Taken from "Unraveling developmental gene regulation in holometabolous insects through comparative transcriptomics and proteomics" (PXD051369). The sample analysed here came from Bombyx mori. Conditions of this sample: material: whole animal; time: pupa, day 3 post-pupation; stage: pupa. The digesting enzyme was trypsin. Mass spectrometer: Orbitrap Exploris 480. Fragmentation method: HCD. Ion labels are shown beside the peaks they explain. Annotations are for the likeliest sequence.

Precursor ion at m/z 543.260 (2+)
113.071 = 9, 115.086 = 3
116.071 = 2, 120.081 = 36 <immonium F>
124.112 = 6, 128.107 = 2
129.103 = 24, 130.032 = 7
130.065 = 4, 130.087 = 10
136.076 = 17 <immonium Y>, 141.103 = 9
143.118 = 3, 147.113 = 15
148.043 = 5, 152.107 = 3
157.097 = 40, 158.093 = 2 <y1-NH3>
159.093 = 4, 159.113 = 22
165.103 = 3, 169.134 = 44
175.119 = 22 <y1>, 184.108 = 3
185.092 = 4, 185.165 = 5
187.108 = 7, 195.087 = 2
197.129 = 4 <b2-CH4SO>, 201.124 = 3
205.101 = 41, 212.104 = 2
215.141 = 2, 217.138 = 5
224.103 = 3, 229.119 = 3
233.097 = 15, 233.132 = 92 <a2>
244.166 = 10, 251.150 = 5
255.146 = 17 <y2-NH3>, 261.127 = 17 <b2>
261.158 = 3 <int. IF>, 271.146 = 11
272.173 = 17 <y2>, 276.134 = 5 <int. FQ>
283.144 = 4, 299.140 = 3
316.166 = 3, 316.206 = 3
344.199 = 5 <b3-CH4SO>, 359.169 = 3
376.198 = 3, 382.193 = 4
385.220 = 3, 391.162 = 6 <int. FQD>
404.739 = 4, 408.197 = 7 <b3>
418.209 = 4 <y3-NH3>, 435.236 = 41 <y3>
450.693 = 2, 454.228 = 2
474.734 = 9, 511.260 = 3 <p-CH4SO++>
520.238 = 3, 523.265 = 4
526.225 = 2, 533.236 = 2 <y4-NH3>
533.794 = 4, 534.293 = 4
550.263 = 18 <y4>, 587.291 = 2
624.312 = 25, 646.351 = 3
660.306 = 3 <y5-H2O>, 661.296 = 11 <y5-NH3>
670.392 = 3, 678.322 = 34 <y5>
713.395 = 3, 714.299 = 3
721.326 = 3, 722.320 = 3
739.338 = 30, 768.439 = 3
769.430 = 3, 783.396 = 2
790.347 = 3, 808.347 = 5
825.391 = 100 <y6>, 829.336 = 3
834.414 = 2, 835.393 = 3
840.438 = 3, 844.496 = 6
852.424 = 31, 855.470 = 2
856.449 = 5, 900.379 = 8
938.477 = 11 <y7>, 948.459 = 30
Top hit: M(+15.99)IFQDYPR
Probability: 99%
Modifications: oxidation on M1
Theoretical neutral mass: 1084.5012 Da
Intensity explained: 45%
Cleavages seen: 7 of 7
Neutral mass: 1084.505 Da
Residues whose order the peaks leave open: none